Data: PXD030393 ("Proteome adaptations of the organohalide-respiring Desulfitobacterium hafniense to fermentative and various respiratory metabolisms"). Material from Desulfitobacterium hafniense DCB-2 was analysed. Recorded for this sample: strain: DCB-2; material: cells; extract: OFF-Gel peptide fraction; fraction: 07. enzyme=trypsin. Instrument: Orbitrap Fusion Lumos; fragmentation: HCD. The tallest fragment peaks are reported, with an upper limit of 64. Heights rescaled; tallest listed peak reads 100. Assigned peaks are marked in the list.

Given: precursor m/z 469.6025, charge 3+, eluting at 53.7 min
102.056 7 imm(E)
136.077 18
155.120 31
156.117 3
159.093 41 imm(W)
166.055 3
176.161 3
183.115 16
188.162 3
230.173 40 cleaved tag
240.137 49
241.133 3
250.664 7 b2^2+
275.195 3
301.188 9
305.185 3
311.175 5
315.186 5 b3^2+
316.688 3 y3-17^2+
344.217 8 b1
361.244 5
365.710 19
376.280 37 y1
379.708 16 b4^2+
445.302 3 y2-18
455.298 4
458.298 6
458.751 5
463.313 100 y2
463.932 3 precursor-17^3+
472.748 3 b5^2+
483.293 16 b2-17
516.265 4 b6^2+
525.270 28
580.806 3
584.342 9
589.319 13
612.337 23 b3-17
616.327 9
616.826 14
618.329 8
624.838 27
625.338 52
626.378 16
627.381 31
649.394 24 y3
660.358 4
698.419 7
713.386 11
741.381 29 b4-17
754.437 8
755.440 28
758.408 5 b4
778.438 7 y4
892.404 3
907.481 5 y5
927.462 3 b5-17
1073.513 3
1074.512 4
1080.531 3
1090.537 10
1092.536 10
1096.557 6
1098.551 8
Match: [TMT6plex]-NREEWSK[TMT6plex]
Assignment confidence: very strong
Modified residues: a TMT 6/10/11-plex tag on the N-terminus and a TMT 6/10/11-plex tag on K7
Molecular formula: C56[13C]8H101N15[15N]2O18
Monoisotopic mass: 1405.7720 Da
Precursor error: +9.7 ppm
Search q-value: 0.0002
Species: Desulfitobacterium hafniense